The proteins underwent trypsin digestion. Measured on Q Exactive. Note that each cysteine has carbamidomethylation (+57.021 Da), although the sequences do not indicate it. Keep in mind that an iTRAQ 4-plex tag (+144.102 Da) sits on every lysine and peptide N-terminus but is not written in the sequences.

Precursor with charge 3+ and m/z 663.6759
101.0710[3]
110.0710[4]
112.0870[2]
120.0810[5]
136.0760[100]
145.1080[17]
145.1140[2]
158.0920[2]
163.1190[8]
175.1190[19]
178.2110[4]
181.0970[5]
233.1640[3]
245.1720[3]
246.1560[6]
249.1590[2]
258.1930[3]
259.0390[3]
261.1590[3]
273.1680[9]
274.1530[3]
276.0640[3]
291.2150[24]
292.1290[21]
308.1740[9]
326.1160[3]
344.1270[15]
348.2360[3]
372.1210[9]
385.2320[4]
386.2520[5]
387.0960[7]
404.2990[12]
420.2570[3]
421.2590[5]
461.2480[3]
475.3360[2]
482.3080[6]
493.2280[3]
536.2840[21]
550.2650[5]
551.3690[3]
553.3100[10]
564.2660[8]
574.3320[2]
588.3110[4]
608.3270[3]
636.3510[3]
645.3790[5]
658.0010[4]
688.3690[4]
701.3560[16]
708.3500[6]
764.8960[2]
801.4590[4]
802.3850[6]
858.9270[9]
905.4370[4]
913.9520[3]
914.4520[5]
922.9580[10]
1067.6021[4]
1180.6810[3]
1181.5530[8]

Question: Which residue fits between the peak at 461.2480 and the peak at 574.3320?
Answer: Between the peaks lies a gap of 113.0840, matching leucine or isoleucine (L/I), for which the residue mass is 113.0841.

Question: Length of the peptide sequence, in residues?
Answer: 16 residues.

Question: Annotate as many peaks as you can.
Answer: 175.1190: y1 +R, 461.2480: y4 +TAN, 574.3320: y5 +L, 688.3690: y6 +N, 801.4590: y7 +L, 608.3270: y10^2 +REE, 701.3560: y12^2 +GE, 802.3850: y14^2 +SD, 858.9270: y15^2 +I, 273.1680: b1 +Q, 386.2520: b2 +I, 588.3110: b4 +SD, 708.3500: b11^2, 764.8960: b12^2 +L, 158.0920: y1-NH3, 245.1720: a1, 658.0010: precursor-NH3^3, 101.0710: Q immonium, 112.0870: R-NH3 immonium, 145.1080: whole tag

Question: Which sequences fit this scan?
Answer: QISDGEREELNLTANR
How sure: very high

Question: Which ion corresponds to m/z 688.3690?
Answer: m/z 688.3690 = y6; the last 6 residues (NLTANR), charge 1+.

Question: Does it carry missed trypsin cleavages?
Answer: It contains 1, located after R7.

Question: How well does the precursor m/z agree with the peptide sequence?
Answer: Since the calculated m/z is 663.6754, the error works out to +0.7 ppm.